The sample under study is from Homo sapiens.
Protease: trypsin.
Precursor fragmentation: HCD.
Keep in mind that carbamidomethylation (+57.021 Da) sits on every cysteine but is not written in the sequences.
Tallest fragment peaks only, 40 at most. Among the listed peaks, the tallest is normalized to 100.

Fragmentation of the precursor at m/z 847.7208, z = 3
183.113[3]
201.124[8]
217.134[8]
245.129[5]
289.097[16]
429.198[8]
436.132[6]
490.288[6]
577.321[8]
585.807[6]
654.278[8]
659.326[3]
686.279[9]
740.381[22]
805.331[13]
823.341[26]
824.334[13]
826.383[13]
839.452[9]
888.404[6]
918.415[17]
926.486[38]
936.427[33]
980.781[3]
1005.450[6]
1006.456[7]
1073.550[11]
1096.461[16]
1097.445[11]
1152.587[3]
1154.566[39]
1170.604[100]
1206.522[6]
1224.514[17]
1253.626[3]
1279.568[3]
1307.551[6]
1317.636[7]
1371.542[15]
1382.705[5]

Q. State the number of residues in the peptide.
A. It contains 20 residues.

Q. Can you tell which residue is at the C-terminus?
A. Lysine (K)

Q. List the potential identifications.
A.
* EVYRCDICQM[+15.9949]PFSVYSTLEK (0.99)

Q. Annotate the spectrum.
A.
a2	201.124
int PF-CO	217.134
int PF	245.129
int CQ	289.097
int CQM[+15.9949]	436.132
y4	490.288
y5	577.321
y10^2	585.807
y11^2	659.326
b10^2	686.279
y6	740.381
b6-H2O	805.331
b6	823.341
precursor-CH4SO^3	826.383
y7	839.452
b7-H2O	918.415
y8	926.486
b7	936.427
y9	1073.550
b8	1096.461
y10-H2O	1152.587
y10	1170.604
b9	1224.514
b10-CH4SO	1307.551
y11	1317.636
b10	1371.542

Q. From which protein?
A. B-cell lymphoma/leukemia 11B (BCL11B, Q9C0K0), residues 852 to 871.